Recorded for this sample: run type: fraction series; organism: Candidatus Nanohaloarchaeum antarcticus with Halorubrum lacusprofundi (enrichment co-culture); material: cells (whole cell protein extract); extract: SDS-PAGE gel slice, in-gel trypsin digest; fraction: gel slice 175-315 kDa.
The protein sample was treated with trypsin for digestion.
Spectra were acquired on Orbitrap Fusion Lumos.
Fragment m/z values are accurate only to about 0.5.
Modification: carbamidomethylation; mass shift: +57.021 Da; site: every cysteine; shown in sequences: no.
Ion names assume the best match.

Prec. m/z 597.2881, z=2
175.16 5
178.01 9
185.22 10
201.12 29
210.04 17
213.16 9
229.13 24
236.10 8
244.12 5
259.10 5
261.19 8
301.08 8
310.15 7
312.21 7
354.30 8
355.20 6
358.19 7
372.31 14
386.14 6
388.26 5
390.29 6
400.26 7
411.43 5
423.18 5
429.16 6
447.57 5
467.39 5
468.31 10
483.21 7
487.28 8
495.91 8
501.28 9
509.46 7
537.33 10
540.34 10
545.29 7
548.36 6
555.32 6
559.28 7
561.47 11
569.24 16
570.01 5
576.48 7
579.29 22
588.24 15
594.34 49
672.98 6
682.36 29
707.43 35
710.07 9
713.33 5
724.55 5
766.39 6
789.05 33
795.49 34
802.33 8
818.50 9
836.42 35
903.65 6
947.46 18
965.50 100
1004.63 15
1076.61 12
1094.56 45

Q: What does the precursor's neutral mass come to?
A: 1192.562 Da, which is the difference m/z − 1.00728 multiplied by 2.

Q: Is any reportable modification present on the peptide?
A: The answer is no.

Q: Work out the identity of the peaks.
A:
261.19: y2 +NK
390.29: y3 +E
537.33: y4 +F
594.34: y5 +G
707.43: y6 +L
354.30: y6++
836.42: y7 +E
965.50: y8 +E
1094.56: y9 +E
229.13: b2 +VE
358.19: b3 +E
487.28: b4 +E
244.12: y2-NH3
372.31: y3-H2O
818.50: y7-H2O
947.46: y8-H2O
1076.61: y9-H2O
201.12: a2
588.24: precursor-H2O++

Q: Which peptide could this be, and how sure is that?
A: VEEELGFENK
Posterior probability: 99%

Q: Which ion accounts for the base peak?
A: m/z 965.50 is identified as y8, representing the last 8 residues (EELGFENK), charge 1+.

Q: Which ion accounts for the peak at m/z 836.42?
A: The ion y7 accounts for m/z 836.42: the last 7 residues (ELGFENK), charge 1+.